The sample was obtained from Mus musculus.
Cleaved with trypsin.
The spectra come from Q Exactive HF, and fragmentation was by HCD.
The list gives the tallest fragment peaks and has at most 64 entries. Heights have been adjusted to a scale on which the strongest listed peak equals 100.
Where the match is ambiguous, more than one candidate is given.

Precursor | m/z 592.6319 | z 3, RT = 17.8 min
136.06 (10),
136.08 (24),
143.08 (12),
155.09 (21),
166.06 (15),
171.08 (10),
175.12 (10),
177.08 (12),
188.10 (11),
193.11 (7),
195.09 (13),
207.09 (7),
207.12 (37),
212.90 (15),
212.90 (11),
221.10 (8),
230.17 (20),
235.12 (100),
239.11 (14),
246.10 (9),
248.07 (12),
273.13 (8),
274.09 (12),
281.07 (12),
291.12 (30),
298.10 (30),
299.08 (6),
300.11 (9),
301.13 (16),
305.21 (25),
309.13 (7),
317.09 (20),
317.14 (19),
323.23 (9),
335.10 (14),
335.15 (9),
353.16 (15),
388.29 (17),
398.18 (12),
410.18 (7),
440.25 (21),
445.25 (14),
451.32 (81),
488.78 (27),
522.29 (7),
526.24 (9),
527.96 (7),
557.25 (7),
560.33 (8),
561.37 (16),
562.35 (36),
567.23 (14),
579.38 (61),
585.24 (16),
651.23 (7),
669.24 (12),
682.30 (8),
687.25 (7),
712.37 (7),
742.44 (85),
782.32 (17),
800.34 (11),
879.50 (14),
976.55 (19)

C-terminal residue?
That is lysine (K).

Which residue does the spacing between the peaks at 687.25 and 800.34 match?
The distance between the peaks is 113.09, which fits the residue mass of leucine or isoleucine (L/I), 113.08.

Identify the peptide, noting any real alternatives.
- NTHC(+57.02)SSLPHYQK(+304.21) - 99%

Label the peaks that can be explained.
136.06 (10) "unknown",
136.08 (24) "imm. Y",
143.08 (12) "unknown",
155.09 (21) "unknown",
166.06 (15) "unknown",
171.08 (10) "unknown",
175.12 (10) "unknown",
177.08 (12) "unknown",
188.10 (11) "a2",
193.11 (7) "unknown",
195.09 (13) "unknown",
207.09 (7) "unknown",
207.12 (37) "unknown",
212.90 (15) "unknown",
212.90 (11) "unknown",
221.10 (8) "unknown",
230.17 (20) "unknown",
235.12 (100) "unknown",
239.11 (14) "unknown",
246.10 (9) "unknown",
248.07 (12) "unknown",
273.13 (8) "unknown",
274.09 (12) "unknown",
281.07 (12) "unknown",
291.12 (30) "unknown",
298.10 (30) "unknown",
299.08 (6) "unknown",
300.11 (9) "unknown",
301.13 (16) "unknown",
305.21 (25) "tag ion",
309.13 (7) "unknown",
317.09 (20) "internal C(+57.02)SS-H2O",
317.14 (19) "unknown",
323.23 (9) "unknown",
335.10 (14) "internal C(+57.02)SS",
335.15 (9) "b3-H2O",
353.16 (15) "b3",
388.29 (17) "unknown",
398.18 (12) "internal PHY",
410.18 (7) "unknown",
440.25 (21) "y4++",
445.25 (14) "unknown",
451.32 (81) "y1",
488.78 (27) "y5++",
522.29 (7) "unknown",
526.24 (9) "internal PHYQ",
527.96 (7) "unknown",
557.25 (7) "unknown",
560.33 (8) "unknown",
561.37 (16) "y2-H2O",
562.35 (36) "y2-NH3",
567.23 (14) "unknown",
579.38 (61) "y2",
585.24 (16) "unknown",
651.23 (7) "unknown",
669.24 (12) "b6-H2O",
682.30 (8) "unknown",
687.25 (7) "b6",
712.37 (7) "y9++",
742.44 (85) "y3",
782.32 (17) "b7-H2O",
800.34 (11) "b7",
879.50 (14) "y4",
976.55 (19) "y5"